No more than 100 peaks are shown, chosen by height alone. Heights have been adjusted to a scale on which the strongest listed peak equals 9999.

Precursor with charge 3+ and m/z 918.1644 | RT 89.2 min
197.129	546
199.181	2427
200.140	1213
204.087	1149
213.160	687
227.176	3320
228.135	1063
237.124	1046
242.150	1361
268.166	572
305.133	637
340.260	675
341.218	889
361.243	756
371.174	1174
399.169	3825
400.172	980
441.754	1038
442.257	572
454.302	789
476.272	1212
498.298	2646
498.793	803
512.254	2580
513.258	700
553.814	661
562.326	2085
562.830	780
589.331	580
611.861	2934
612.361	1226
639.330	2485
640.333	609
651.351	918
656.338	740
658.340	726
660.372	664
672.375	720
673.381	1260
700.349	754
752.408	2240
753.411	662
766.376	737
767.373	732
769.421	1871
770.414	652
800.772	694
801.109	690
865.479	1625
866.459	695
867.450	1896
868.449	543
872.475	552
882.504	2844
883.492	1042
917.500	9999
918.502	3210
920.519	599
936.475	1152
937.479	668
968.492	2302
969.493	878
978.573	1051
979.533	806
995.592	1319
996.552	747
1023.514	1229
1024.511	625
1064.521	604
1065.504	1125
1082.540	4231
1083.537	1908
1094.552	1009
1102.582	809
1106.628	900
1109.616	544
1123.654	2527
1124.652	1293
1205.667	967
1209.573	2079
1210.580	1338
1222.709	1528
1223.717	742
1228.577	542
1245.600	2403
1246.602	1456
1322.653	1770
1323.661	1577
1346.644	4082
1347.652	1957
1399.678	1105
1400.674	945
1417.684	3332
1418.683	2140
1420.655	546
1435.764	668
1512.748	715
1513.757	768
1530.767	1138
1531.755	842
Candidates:
  LLINSNNLLQVLATYNTDIYDTIK (prob. 99%)
Modified residues: none | Chemical formula: C124H202N30O40 | Mass error: +0.7 ppm | Matched intensity: 48% | Bond coverage: 17 of 23 | Protein match: Uncharacterized protein (PSYICH_LOCUS12538, A0A9P0GGH5) | Taxon: Psylliodes chrysocephalus | Precursor neutral mass: 2751.471 Da | Stretches of unproven order: S5-N7, D18-I19, T22-K24
Fragment assignments:
199.181  a2
200.140  IN-28 internal
213.160  VL internal
227.176  b2
228.135  IN internal
242.150  LQ internal
340.260  b3
341.218  LIN internal
361.243  y3
454.302  b4
476.272  y4
639.330  y5
640.333  y5 isotope
769.421  b7
865.479  b8-17
867.450  y7
868.449  y7 isotope
882.504  b8
968.492  y8
969.493  y8 isotope
978.573  b9-17
995.592  b9
1064.521  y9-18
1065.504  y9-17
1082.540  y9
1083.537  y9 isotope
1106.628  b10-17
1123.654  b10
1124.652  b10 isotope
1222.709  b11
1223.717  b11 isotope
1228.577  y10-17
1245.600  y10
1246.602  y10 isotope
1346.644  y11
1347.652  y11 isotope
1399.678  y12-18
1400.674  y12-18 isotope
1417.684  y12
1418.683  y12 isotope
1512.748  y13-18
1513.757  y13-17
1530.767  y13

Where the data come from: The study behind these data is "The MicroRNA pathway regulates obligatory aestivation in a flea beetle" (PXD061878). Derived from Psylliodes chrysocephalus. The proteins had been digested by trypsin. MS2 spectra: HCD, acquired on Q Exactive.